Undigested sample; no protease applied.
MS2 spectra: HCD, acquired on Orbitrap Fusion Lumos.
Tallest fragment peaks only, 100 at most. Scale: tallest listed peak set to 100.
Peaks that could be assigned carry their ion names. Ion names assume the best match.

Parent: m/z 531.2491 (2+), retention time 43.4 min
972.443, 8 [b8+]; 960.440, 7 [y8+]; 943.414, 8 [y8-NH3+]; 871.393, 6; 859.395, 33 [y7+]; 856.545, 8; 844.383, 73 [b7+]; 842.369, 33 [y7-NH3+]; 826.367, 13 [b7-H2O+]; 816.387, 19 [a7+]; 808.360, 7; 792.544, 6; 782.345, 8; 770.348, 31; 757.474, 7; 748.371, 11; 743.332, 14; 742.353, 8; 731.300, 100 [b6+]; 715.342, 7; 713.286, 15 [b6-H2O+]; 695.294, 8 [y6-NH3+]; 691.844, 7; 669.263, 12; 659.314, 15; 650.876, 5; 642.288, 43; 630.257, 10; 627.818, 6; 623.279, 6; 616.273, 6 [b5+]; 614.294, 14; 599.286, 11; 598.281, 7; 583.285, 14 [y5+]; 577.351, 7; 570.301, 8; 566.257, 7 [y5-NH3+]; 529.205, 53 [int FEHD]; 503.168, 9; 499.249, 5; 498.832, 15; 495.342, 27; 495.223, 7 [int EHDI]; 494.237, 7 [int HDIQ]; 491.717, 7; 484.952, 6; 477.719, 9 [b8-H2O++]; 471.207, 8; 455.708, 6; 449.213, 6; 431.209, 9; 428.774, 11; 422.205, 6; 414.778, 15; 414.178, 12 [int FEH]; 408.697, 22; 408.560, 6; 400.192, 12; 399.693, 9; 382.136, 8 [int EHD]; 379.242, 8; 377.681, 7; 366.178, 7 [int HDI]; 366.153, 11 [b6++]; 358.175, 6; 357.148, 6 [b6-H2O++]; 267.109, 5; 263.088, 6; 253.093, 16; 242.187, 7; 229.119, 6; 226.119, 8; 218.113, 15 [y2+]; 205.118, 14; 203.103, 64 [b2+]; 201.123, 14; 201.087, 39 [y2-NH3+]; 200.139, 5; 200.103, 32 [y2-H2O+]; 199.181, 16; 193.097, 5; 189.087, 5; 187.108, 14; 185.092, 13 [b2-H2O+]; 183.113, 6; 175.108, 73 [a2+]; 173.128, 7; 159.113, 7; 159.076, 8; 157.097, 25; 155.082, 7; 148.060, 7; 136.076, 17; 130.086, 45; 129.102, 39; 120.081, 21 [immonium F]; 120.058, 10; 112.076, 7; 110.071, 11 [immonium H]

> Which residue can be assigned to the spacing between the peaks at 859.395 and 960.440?
The residue mass of threonine (T) is 101.048, which matches the gap of 101.045.

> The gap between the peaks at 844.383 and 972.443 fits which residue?
Gap 128.060: glutamine (Q), residue mass 128.059.

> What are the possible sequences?
TTFEHDIQA
Match confidence: 99%

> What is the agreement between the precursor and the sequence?
Referenced to the computed m/z of 531.2485, the error is +1.0 ppm.

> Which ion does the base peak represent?
Ion: b6+. m/z: 731.300. Corresponds to the first 6 residues (TTFEHD), charge 1+.

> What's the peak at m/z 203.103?
m/z 203.103 = b2+; the first 2 residues (TT), charge 1+.